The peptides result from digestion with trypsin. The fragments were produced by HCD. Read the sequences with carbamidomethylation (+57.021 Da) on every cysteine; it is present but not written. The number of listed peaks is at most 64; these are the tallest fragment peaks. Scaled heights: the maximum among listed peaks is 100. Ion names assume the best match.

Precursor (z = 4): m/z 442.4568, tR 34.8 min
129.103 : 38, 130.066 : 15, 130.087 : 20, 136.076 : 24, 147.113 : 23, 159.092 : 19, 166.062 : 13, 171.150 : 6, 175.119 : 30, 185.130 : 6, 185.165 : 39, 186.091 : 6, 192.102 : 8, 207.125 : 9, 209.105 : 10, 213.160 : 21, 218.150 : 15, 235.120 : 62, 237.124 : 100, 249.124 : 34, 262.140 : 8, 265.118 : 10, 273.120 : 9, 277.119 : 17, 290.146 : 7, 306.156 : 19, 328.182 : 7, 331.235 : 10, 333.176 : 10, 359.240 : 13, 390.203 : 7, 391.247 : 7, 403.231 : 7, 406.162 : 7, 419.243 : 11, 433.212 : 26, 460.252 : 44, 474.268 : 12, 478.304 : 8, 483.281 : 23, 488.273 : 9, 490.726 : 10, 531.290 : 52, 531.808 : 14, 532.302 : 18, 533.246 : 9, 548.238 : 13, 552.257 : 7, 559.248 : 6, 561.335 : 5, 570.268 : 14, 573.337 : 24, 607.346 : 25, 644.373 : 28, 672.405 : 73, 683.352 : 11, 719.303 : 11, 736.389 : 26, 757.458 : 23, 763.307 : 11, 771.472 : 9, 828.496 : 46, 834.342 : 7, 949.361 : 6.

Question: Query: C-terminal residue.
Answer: The residue is lysine (K).

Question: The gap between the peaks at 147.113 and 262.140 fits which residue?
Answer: The step is 115.027; aspartate (D) has residue mass 115.027 and matches it.

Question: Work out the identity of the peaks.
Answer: y1 at 147.113, y2 at 262.140, y3 at 333.176, y7(2+) at 433.212, y8(2+) at 490.726, y9(2+) at 548.238, y12(2+) at 763.307, y1-H2O at 129.103, y1-NH3 at 130.087, b4-NH3(2+) at 235.120, imm(W) at 159.092

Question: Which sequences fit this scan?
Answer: IKDEWDDFRNDADK (confidence 99%)
Likely co-fragmented peptide: TYPHAIIAGIDR (3+, m/z 442.91): y1 at 175.119, b2 at 265.118, y2 at 290.146, y3 at 403.231, y4 at 460.252, y5 at 531.290, b5 at 570.268, y6 at 644.373, b6 at 683.352, y7 at 757.458, y8 at 828.496